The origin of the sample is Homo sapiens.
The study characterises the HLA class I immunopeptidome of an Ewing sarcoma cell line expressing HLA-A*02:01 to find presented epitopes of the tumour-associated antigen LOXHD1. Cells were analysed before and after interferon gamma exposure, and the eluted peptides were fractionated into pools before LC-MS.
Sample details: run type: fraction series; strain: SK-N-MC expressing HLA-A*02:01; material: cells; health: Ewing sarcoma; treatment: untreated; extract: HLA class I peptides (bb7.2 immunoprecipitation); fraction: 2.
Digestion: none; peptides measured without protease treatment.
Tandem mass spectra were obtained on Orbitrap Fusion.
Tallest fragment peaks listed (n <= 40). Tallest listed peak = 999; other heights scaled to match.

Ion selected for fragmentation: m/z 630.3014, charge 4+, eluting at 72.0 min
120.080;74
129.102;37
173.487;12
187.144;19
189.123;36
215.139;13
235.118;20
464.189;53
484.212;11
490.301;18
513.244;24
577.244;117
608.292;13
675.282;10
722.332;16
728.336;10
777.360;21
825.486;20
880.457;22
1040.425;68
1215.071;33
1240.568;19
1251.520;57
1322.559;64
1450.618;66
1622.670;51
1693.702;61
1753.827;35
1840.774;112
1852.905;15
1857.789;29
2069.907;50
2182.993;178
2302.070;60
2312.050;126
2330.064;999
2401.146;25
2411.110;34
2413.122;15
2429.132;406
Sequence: KM(ox)WDPHNDPNAQGDAFKTLFVA [99%]
Chemical formula: C113H164N30O34S
Neutral mass: 2517.176 Da
Stretches of unproven order: K1-D4, P5-D8, P9-N10, G13-D14, K17-T18
What each peak is:
  2330.064 b20
  2429.132 b21
  2182.993 b19
  2312.050 b20-H2O
  577.244 b4
  1840.774 b16
  120.080 immonium F
  1040.425 b8
  1450.618 b12
  1322.559 b11
  1693.702 b15
  2302.070 a20
  1251.520 b10
  464.189 internal DPHN
  1622.670 b14
  2069.907 b18
  189.123 y2
  2411.110 b21-H2O
  1215.071 b21²⁺
  2401.146 a21
  513.244 b4-CH4SO
  777.360 b20³⁺
  825.486 y7
  235.118 internal PH
  187.144 internal TL-CO
  490.301 internal FKTL
  215.139 internal TL
  484.212 b12³⁺
  675.282 internal PHNDPN
  728.336 b19³⁺